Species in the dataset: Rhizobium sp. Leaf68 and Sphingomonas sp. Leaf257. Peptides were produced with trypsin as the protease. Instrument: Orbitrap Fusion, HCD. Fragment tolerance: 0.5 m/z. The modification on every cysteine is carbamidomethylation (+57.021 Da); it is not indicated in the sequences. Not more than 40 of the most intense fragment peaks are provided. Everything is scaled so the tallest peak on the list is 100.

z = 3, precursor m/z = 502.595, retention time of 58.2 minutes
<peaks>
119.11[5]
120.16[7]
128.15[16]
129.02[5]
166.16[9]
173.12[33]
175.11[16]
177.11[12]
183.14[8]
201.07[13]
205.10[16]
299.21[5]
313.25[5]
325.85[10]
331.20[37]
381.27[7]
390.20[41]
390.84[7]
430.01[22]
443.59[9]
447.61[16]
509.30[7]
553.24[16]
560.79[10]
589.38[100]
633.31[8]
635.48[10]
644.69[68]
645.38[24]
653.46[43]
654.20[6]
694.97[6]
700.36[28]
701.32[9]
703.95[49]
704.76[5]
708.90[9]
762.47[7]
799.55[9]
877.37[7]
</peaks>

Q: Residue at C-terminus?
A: R (arginine).

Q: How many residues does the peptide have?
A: 13 residues.

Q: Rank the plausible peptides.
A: VTQGLLDEFGDRR
Probability correct: 99%

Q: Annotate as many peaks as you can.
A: 175.11 -> y1 | 331.20 -> y2 | 166.16 -> y2++ | 325.85 -> y5++ | 390.20 -> y6++ | 447.61 -> y7++ | 560.79 -> y9++ | 589.38 -> y10++ | 653.46 -> y11++ | 703.95 -> y12++ | 201.07 -> b2 | 313.25 -> y2-H2O | 633.31 -> y5-NH3 | 762.47 -> y6-NH3 | 381.27 -> y6-H2O++ | 877.37 -> y7-NH3 | 694.97 -> y12-H2O++ | 183.14 -> b2-H2O | 173.12 -> a2 | 120.16 -> immonium F

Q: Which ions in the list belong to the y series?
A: y1, y2, y5, y6, y7, y9, y10, y11 and y12.

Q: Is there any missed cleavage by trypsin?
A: Number missed: 1, directly after R12.